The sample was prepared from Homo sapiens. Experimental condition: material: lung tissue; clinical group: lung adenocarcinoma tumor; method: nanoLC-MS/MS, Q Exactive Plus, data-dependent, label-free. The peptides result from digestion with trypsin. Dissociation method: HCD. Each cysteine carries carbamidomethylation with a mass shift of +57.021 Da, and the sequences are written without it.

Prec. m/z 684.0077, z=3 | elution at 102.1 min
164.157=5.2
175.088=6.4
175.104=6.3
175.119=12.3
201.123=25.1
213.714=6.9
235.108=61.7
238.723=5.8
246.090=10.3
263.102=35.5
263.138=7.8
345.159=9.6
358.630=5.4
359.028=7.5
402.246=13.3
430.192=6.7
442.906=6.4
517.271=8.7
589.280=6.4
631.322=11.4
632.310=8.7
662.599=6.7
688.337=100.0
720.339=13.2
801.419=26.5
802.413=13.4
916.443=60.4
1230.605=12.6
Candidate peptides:
1. DFVMNLVNSLDIGNDNIR picked at isotope +1 - highly likely
Formula: C87H141N25O30S; Calculated mass: 2047.9997 Da; From protein: Collagen alpha-3(VI) chain (COL6A3, P12111); Residues: 660-677; Species: Homo sapiens; Residues whose order the peaks leave open: D1-F2, V3-L6, N8-L10, G13-N14, N16-I17
Explained peaks: y1 = 175.119; y3 = 402.246; y4 = 517.271; y6 = 688.337; y7 = 801.419; y8 = 916.443; y11 = 1230.605; b2 = 263.102; b6 = 720.339; a2 = 235.108; internal-SL = 201.123; internal-MN = 246.090; internal-VMN = 345.159; internal-NSLD = 430.192